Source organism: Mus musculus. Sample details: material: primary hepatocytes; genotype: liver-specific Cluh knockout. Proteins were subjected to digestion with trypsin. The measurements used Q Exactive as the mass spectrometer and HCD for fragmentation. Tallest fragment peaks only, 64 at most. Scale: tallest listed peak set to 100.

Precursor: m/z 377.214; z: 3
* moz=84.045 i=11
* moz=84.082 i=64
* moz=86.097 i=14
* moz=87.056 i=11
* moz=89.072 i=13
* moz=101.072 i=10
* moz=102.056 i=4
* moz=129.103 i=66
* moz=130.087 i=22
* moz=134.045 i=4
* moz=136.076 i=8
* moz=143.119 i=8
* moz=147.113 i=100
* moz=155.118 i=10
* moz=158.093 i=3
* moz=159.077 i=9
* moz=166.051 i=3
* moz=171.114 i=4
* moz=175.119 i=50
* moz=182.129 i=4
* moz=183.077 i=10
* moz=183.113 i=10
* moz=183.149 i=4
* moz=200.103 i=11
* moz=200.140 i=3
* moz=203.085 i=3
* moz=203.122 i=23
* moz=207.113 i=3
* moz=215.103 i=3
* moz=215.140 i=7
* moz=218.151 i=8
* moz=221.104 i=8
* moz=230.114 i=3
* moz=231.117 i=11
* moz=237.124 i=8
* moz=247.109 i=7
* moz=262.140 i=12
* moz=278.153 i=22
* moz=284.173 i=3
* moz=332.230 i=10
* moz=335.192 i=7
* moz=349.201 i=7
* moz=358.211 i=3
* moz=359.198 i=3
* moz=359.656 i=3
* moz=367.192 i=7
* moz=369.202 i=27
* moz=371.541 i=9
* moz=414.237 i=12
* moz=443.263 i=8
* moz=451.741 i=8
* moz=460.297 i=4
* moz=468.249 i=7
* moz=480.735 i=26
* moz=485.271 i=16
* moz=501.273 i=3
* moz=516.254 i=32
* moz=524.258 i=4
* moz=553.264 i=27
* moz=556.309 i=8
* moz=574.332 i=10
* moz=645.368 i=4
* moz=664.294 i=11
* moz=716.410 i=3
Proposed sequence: KVDAAANQGKK (fairly high)
Chemical formula: C47H84N16O16
Monoisotopic mass: 1128.6251 Da
Share of listed intensity explained: 46%
Cleavages seen: 7 of 10
From protein: Ribosome-binding protein 1 (Rrbp1, Q99PL5)
Location: 792-802
Species: Mus musculus
Observed mass: 1128.620 Da
Fragment annotation:
- y_1, 147.113
- y_1-H2O, 129.103
- K-NH3 immonium, 84.082
- y_1-NH3, 130.087
- b_5, 485.271
- b_4, 414.237
- Q-NH3 immonium, 84.045
- N immonium, 87.056
- y_3, 332.230
- y_5, 574.332
- Q immonium, 101.072
- precursor-NH3+++, 371.541
- y_4-NH3, 443.263
- y_9++, 451.741
- b_6, 556.309
- b_5-NH3, 468.249
- y_6, 645.368
- y_10++, 501.273
- y_7, 716.410